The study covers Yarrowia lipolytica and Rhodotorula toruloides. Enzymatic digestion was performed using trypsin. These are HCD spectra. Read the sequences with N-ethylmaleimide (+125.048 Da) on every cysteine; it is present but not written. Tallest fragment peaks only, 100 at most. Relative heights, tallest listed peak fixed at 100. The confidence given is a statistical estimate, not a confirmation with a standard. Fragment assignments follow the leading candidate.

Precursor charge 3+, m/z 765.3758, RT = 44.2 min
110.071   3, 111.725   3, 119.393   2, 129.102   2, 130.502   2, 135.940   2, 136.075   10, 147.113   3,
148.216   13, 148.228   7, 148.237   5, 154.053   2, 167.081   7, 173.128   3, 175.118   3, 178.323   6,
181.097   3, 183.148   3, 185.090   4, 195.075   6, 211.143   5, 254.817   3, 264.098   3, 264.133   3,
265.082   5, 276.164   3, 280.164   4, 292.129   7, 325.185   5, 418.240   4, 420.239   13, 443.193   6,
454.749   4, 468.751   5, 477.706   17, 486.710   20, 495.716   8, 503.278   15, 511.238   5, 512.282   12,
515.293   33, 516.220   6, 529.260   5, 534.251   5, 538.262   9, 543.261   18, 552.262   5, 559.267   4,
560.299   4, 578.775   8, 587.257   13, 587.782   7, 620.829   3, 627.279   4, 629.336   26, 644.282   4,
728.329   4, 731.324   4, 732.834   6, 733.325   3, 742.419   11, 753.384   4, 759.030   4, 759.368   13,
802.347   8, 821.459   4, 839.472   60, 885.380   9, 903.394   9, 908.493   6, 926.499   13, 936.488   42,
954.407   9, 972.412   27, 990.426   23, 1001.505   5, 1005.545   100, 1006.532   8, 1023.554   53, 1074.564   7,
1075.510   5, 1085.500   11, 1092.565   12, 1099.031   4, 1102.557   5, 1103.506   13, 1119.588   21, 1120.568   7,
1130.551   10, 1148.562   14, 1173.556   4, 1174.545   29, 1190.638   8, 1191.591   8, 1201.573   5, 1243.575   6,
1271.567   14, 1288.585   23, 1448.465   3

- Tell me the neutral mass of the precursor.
  Take the m/z, subtract 1.00728, multiply what remains by 3, and you get 2293.106 Da.

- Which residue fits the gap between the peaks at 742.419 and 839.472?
  The gap is 97.053, which matches proline (P), residue mass 97.053.

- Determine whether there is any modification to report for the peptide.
  Yes, list ammonia loss on N13.

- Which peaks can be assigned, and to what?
  175.118 [y1+ +R]; 276.164 [y2+ +T]; 418.240 [y4+ +AA]; 515.293 [y5+ +P]; 629.336 [y6+ +N]; 742.419 [y7+ +L]; 839.472 [y8+ +P]; 420.239 [y8++]; 926.499 [y9+ +S]; 1023.554 [y10+ +P]; 512.282 [y10++]; 1120.568 [y11+ +N[-17.0265]]; 292.129 [b2+ +YQ]; 516.220 [b4+ +SH]; 587.257 [b5+ +A]; 644.282 [b6+ +G]; 802.347 [b8+ +SA]; 903.394 [b9+ +T]; 990.426 [b10+ +S]; 495.716 [b10++]; 1103.506 [b11+ +L]; 552.262 [b11++]; 1174.545 [b12+ +A]; 587.782 [b12++]; 1271.567 [b13+ +N[-17.0265]]; 728.329 [b15++ +PS]; 821.459 [y8-H2O+]; 908.493 [y9-H2O+]; 454.749 [y9-H2O++]; 1005.545 [y10-H2O+]; 1006.532 [y10-NH3+]; 503.278 [y10-H2O++]; 1102.557 [y11-H2O+]; 885.380 [b9-H2O+]; 443.193 [b9-H2O++]; 972.412 [b10-H2O+]; 486.710 [b10-H2O++]; 1085.500 [b11-H2O+]; 578.775 [b12-H2O++]; 627.279 [b13-H2O++]; 264.133 [a2+]; 1075.510 [a11+]; 1243.575 [a13+]; 759.368 [precursor-H2O+++]; 167.081 [N[-17.0265]P-CO internal]; 183.148 [PL-CO internal]; 185.090 [PS internal]; 195.075 [N[-17.0265]P internal]; 211.143 [PL internal]; 325.185 [PLN internal]; 110.071 [immonium H]; 136.075 [immonium Y]

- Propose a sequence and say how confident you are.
  YQSHAGSATSLAN[-17.0265]PSPLNPAATR
How sure: 0.90
Next best: none close

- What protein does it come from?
  Rho GTPase (Rt10032_c01g0248, A0A511K7A8, Rhodotorula toruloides), residues 312 to 334 (not unique: other genes encoding it, 2).